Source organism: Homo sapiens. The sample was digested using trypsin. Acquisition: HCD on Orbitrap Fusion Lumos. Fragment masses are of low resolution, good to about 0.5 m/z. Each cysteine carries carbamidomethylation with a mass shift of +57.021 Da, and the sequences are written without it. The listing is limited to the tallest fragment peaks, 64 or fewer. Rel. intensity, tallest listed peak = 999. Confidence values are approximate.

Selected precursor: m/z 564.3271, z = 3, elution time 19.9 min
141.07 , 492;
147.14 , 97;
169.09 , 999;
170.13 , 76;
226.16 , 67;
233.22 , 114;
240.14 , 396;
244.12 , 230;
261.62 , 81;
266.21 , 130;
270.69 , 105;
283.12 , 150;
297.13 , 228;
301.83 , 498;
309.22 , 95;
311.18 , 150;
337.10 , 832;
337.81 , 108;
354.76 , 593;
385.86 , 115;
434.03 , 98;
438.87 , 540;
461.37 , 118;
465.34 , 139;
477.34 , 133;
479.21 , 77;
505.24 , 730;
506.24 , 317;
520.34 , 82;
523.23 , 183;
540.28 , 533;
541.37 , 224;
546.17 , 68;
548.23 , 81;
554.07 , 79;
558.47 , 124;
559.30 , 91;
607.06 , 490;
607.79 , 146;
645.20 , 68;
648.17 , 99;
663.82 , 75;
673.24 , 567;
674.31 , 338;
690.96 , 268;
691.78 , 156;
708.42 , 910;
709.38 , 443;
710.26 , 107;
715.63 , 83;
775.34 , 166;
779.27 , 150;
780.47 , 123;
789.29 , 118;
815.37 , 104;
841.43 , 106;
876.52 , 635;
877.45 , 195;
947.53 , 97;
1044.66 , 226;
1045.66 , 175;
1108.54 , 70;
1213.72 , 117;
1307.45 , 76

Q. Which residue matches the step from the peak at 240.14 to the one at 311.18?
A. The match is alanine (A): gap 71.04, residue mass 71.04.

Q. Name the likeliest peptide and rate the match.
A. AAPAPAPAPAPAPAPAKPK
How sure: confident, 99%

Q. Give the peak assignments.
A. 147.14 (y1+), 226.16 (y2-H2O+), 240.14 (b3+), 244.12 (y2+), 270.69 (y5++), 283.12 (a4+), 311.18 (b4+), 354.76 (y7++), 438.87 (y9++), 479.21 (b6+), 523.23 (y11++ or y5-NH3+), 540.28 (y5+), 541.37 (y5+ M+1), 607.06 (y13++), 690.96 (y15++), 708.42 (y7+), 709.38 (y7+ M+1), 715.63 (b17-H2O++), 775.34 (y17++), 815.37 (b10+), 876.52 (y9+), 877.45 (y9+ M+1), 947.53 (y10+), 1044.66 (y11+), 1045.66 (y11+ M+1)

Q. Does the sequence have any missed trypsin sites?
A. There are none.